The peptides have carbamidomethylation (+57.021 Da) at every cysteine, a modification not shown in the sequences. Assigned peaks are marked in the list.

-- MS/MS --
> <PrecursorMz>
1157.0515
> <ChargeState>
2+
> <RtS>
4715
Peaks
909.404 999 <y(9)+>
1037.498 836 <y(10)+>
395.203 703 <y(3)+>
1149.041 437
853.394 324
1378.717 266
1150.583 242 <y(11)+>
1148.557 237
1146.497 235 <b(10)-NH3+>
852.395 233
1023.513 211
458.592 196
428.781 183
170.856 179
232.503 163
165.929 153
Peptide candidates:
  DTFNTEQVEVIKGPSGTDYGR - high, 90%
Modified residues: none; Molecular formula: C99H153N27O37; Cleavages seen: 4 of 20; From protein: Catecholate siderophore receptor Fiu (fiu, Q8X7W7); Protein's organism: Escherichia coli; Observed mass: 2312.088 Da

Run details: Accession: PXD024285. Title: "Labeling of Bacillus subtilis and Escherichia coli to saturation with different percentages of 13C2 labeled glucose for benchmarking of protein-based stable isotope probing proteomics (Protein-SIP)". Organisms in this study: Escherichia coli and Bacillus subtilis subsp. subtilis 6051-HGW. The sample: strain: K12; material: cells; medium: M9 minimal medium with glucose; treatment: glucose-2-13C labeling; dose: 0% 13C2 glucose (natural abundance). The proteins were cleaved with trypsin. Instrument: Q Exactive Plus, HCD.